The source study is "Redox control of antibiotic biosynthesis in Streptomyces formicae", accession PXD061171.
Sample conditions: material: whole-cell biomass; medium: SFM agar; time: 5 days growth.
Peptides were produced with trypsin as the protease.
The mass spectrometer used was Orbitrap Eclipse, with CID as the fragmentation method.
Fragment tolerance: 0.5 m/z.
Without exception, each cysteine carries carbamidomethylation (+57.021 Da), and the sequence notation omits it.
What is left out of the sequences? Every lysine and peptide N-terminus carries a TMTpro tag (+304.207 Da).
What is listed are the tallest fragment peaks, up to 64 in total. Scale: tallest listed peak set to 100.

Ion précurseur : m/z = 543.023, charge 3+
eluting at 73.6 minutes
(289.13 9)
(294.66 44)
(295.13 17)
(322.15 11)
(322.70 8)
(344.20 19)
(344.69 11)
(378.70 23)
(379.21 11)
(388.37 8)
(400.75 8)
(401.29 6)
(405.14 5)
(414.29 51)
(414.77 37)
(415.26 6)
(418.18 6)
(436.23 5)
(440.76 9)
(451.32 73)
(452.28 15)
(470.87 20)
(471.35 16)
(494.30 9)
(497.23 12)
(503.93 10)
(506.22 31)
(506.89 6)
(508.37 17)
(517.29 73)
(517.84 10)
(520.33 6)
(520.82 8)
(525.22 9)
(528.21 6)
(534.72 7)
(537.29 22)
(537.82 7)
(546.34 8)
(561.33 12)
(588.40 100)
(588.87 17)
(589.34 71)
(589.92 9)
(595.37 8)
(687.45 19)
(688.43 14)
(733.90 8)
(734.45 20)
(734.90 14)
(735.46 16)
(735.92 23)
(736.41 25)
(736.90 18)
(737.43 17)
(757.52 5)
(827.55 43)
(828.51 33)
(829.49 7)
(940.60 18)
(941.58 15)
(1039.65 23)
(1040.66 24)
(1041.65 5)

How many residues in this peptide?
10 residues.

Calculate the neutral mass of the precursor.
In daltons, 1626.047, from (m/z − 1.00728) × 3.

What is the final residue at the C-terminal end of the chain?
Lysine, symbol K.

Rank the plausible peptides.
LGAPLAIVHK [99%]

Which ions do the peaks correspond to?
y2++: 294.66
y3++: 344.20
b5++: 378.70
y4++: 400.75
b6++: 414.29
b1: 418.18
y5++: 436.23
y1: 451.32
y1 M+1: 452.28
b7++: 470.87
b8++: 520.82
prec-H2O+++: 537.29
b3: 546.34
y2: 588.40
b9++: 588.87
y3: 687.45
b6: 827.55
b7: 940.60
b8: 1039.65

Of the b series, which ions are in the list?
b1, b3, b5, b6, b7, b8 and b9.